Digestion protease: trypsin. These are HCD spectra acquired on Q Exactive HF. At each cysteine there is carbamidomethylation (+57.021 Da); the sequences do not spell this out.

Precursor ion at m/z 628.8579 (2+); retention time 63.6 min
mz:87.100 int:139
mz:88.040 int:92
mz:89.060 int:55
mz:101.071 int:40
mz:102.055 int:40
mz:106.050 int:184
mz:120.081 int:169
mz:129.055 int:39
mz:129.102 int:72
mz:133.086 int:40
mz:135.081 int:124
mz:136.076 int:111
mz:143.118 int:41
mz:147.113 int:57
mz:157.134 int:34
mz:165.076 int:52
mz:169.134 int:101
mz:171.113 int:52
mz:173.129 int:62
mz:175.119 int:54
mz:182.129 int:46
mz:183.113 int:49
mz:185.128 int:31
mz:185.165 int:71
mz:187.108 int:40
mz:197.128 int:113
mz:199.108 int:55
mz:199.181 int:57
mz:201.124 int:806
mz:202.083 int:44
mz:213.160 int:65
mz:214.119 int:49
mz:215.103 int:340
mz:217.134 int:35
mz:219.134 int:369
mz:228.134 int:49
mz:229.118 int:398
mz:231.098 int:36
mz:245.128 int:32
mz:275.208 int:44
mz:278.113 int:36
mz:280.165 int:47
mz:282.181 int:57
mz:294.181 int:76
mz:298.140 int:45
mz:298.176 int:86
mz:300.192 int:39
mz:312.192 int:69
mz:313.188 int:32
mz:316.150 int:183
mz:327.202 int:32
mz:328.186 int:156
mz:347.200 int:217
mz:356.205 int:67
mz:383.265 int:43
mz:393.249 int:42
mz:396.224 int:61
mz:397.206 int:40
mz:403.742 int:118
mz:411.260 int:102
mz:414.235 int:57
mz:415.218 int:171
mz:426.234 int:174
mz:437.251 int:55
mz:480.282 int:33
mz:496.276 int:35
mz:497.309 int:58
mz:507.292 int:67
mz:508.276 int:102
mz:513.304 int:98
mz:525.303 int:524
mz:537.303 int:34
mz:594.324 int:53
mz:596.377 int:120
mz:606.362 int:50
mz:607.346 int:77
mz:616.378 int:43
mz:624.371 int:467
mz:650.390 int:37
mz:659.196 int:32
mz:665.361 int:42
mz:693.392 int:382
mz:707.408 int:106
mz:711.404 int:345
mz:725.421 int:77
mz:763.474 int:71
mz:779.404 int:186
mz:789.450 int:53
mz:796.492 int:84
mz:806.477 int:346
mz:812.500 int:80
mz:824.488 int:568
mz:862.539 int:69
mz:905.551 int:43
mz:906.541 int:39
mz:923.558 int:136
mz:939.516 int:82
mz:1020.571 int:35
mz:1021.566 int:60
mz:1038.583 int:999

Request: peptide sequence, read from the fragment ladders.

With m/z 628.8579 and charge 2+, the precursor has a neutral mass of 1255.701 Da.

b series from the N-terminal end, starting value H+ (1.007):
b2 197.128: +196.121 = a gap that may be P + V (this step gives no order)
b3 298.176: +101.048 = T
b4 411.260: +113.084 = L/I
b5 525.303: +114.043 = N
b6 624.371: +99.068 = V
b7 711.404: +87.033 = S
b8 824.488: +113.084 = L/I
b9 923.558: +99.070 = V
b10 1038.583: +115.025 = D
Difference between MH+ less water and the last b ion: 200.11 = a gap that may be L/I + S, or T + V (this step gives no order)

Reading, N- to C-terminus: (196.121 Da)TLNVSLVD(200.11 Da) (unresolved stretches are given as masses). L stands for leucine or isoleucine, which have the same mass.

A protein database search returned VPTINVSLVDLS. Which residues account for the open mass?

196.121: VP, 196.121 by calculation
200.11: LS, 200.116 by calculation
Its calculated mass is 1255.702 Da, and the precursor gives 1255.701.

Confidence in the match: firm
Fragment matches: b10 1038.583; y2-18 201.124; b8 824.488; b5 525.303; b6 624.371; int DL 229.118; b7-18 693.392; y2 219.134; b8-18 806.477; b7 711.404; int VD 215.103; y1 106.050; y3-18 316.150; int PTIN 426.234; y4-18 415.218; int LVD 328.186; b9 923.558; a6 596.377; b2 197.128; b5-17 508.276; b4 411.260; a2 169.134; y1-18 88.040; b3 298.176; a8 796.492; b6-17 607.346; int PTI-18 294.181; int LV-28 185.165; int PTI 312.192; b5-18 507.292; int LV 213.160; b10-17 1021.566; a5 497.309; int INVS 414.235; int VSL-18 282.181; int PT 199.108; int PT-28 171.113; b6-18 606.362; int IN 228.134; int NV 214.119; b3-18 280.165; b9-18 905.551; a4 383.265; b4-18 393.249; int VS 187.108; int VSL 300.192; b10-18 1020.571; int INV 327.202